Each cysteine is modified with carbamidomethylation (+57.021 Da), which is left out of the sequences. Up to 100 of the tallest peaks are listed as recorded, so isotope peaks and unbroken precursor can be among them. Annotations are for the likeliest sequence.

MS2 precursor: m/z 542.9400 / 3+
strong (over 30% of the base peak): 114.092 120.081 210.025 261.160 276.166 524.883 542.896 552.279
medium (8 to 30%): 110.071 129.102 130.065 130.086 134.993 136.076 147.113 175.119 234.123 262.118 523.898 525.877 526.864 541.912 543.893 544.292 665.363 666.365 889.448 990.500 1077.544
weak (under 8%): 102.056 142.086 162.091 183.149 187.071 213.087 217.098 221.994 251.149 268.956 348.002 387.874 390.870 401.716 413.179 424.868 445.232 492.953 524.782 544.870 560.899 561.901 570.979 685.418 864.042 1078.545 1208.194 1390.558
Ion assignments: imm E (102.056), imm H (110.071), a1 (114.092), imm F (120.081), b1 (142.086), y1 (175.119), FN-CO internal (234.123), HI internal (251.149), a2 (261.160), FN internal (262.118), y2 (276.166), y6(2+) (401.716), STSH internal (413.179), y7(2+) (445.232), y4 (552.279), y5 (665.363), y5+i (666.365), y7 (889.448), y8 (990.500), y9 (1077.544), y9+i (1078.545)
Peptide matches:
1. [Acetyl]-VFNFSTSHIFETR 90%
Elemental formula: C75H107N19O22
Calculated monoisotopic mass: 1625.7838 Da
Source protein: Proteasome activator complex subunit 4 (PSME4, Q14997)
Residues: 609-621
Organism: Homo sapiens

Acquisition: Origin (species): Homo sapiens. The sample: material: ejaculated spermatozoa. Digestion: trypsin. Method used for fragmentation: HCD.